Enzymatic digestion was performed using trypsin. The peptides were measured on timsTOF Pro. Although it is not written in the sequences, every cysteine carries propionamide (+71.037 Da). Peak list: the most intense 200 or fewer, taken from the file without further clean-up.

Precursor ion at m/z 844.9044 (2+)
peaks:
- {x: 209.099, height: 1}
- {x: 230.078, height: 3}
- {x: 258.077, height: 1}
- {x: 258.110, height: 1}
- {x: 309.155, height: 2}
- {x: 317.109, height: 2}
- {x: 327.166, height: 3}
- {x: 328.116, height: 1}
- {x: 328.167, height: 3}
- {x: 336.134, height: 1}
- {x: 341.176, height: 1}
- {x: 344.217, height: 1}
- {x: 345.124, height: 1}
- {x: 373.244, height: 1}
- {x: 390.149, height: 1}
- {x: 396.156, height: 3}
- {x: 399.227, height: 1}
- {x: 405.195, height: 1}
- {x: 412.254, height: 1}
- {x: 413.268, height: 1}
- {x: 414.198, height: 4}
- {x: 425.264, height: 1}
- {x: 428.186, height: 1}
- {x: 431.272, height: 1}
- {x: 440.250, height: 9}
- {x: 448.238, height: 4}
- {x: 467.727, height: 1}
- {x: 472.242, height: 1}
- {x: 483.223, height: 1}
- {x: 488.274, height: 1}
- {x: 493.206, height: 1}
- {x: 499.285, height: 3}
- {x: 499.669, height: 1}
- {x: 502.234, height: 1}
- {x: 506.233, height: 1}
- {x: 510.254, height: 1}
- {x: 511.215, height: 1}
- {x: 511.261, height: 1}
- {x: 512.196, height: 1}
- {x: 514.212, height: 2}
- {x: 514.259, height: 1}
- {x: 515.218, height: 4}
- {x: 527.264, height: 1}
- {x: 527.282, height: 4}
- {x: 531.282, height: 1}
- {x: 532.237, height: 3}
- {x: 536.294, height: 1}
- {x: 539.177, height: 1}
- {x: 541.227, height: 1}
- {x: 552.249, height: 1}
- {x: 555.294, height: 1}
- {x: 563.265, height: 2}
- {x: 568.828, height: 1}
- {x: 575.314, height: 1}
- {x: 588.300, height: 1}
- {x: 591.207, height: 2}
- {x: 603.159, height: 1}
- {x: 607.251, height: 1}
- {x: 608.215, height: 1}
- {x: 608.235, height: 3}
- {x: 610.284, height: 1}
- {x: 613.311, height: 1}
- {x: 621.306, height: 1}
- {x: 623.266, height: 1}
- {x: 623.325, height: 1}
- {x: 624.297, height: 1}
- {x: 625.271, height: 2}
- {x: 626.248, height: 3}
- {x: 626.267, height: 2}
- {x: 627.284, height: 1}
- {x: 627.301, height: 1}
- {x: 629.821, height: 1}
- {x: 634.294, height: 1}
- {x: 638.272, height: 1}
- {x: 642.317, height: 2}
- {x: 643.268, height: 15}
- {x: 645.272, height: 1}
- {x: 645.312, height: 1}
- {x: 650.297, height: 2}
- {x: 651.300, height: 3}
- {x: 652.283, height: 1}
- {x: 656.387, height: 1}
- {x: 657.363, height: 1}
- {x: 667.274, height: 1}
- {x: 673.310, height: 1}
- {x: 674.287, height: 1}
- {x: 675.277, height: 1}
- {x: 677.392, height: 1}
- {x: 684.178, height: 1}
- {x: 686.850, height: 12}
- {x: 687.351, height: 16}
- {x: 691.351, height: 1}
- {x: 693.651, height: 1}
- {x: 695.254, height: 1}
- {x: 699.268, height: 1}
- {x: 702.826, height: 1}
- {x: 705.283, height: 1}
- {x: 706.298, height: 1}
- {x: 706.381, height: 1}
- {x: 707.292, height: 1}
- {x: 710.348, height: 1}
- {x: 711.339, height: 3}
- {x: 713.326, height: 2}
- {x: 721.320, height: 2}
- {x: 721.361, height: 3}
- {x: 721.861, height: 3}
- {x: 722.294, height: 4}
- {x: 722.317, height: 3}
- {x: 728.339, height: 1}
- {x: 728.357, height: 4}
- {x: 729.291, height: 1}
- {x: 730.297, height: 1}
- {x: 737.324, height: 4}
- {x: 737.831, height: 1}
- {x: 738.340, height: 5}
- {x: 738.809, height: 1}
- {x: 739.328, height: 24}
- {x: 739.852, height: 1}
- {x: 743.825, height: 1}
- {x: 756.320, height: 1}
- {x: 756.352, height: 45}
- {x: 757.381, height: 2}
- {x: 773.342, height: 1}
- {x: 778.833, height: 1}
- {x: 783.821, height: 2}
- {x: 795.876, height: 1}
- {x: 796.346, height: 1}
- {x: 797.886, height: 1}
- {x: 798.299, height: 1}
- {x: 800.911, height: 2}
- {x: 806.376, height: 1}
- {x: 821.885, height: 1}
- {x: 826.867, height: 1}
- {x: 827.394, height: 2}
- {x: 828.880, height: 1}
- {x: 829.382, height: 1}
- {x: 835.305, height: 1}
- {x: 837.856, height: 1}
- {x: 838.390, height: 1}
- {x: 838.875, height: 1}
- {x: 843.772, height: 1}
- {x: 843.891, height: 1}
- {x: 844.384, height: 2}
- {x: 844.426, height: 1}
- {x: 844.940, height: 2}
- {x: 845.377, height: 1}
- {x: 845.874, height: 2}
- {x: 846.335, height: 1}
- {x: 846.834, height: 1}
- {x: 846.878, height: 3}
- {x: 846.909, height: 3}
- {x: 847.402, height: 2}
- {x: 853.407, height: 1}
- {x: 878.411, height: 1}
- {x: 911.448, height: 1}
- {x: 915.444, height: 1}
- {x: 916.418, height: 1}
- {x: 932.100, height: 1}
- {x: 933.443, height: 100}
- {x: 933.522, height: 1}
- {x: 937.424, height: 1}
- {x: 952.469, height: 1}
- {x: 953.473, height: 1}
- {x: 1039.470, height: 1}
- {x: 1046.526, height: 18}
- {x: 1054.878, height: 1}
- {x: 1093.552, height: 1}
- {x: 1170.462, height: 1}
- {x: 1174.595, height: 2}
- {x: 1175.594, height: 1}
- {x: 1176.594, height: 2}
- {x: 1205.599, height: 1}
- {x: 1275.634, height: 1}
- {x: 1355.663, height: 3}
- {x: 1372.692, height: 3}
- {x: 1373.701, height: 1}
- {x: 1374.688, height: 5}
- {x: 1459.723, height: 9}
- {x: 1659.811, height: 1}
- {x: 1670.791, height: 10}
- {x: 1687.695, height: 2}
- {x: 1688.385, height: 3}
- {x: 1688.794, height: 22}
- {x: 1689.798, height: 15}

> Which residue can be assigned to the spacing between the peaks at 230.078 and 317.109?
The spacing of 87.031 matches serine (S), whose residue mass is 87.032.

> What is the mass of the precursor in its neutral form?
The calculation (m/z − 1.00728) × 2 returns 1687.794 Da.

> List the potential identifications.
{"NDSPTQIPVSSDVCR": "confident, 99%"}

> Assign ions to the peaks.
230.078  b2
309.155  internal PTQ-H2O
317.109  b3
327.166  internal PTQ
396.156  b4-H2O
414.198  internal SPTQ
440.250  internal PTQI
448.238  y3
515.218  b5
563.265  y4
625.271  b6-H2O
626.248  b6-NH3
629.821  y11-NH3++
643.268  b6
650.297  y5
686.850  y12++
687.351  y12++ M+1
721.361  y13-H2O++
721.861  y13-H2O++ M+1
728.357  a7
737.324  y6
738.340  b7-H2O
739.328  b7-NH3
756.352  b7
853.407  b8
915.444  y8-H2O
916.418  y8-NH3
933.443  y8
952.469  b9
953.473  b9 M+1
1046.526  y9
1174.595  y10
1175.594  y10 M+1
1275.634  y11
1355.663  y12-NH3
1372.692  y12
1373.701  y12 M+1
1459.723  y13
1688.794  precursor
1689.798  precursor M+1

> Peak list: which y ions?
y3, y4, y5, y6, y8, y9, y10, y11, y12 and y13.

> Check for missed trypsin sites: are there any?
No, none.

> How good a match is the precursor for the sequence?
Calc. m/z 844.8991, error +6.3 ppm.

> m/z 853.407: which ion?
The ion observed at m/z 853.407 is b8. It represents the first 8 residues (NDSPTQIP), charge 1+.